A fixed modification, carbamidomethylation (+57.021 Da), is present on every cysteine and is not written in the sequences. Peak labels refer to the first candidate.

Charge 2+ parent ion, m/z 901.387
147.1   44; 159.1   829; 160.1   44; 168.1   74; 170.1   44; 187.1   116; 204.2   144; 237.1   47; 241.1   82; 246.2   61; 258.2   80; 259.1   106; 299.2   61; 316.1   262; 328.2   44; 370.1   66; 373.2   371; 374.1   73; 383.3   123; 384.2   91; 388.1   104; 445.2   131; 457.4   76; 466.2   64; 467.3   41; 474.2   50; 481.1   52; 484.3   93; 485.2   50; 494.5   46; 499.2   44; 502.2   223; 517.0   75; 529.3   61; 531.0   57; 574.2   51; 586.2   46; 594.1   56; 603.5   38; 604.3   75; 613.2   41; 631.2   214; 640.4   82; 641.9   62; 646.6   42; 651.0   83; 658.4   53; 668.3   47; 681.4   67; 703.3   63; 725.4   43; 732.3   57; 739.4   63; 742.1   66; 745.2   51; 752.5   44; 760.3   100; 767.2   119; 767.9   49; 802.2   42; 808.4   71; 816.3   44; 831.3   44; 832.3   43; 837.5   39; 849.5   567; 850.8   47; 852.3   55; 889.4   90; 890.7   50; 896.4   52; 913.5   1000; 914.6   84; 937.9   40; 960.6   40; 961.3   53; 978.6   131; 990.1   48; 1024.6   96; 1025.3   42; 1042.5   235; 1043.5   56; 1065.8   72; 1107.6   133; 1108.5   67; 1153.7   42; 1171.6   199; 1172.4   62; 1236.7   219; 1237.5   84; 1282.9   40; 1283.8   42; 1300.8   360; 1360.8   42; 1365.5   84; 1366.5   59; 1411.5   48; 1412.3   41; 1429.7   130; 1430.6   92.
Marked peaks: 147.1 [y1 +K], 246.2 [y2 +V], 383.3 [y3 +H], 658.4 [y5 +QM(+15.99)], 816.3 [y7 +AS], 913.5 [y8 +P], 1042.5 [y9 +E], 1171.6 [y10 +E], 1300.8 [y11 +E], 651.0 [y11^2], 1429.7 [y12 +E], 808.4 [y13^2 +W], 187.1 [b2 +DA], 373.2 [b3 +W], 502.2 [b4 +E], 631.2 [b5 +E], 760.3 [b6 +E], 889.4 [b7 +E], 640.4 [y5-H2O], 896.4 [y8-NH3], 484.3 [b4-H2O], 613.2 [b5-H2O], 474.2 [a4], 732.3 [a6], 374.1 [b3 13C], 914.6 [y8 13C], 1043.5 [y9 13C], 1172.4 [y10 13C], 1430.6 [y12 13C]
Sequences that fit:
  DAWEEEEPASQM(+15.99)HVK	firm, 99%
Modified residues: oxidation on M12; Chemical formula: C76H112N20O29S; Monoisotopic mass: 1800.7625 Da; Share of listed intensity explained: 41%; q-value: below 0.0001; Source protein: Puratrophin-1 (PLEKHG4, Q58EX7); Taxon: Homo sapiens; Neutral mass: 1800.759 Da; Order not fixed by the main ion series: D1-A2, A9-S10, Q11-M12

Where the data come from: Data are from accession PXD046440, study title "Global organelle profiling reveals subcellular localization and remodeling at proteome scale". The study covers Homo sapiens and Human coronavirus OC43. Experimental condition: strain: HEK293; material: cells. Proteins were proteolysed with trypsin. Measured on Orbitrap Fusion Lumos (HCD). Expect fragment mass errors of up to 0.5 m/z.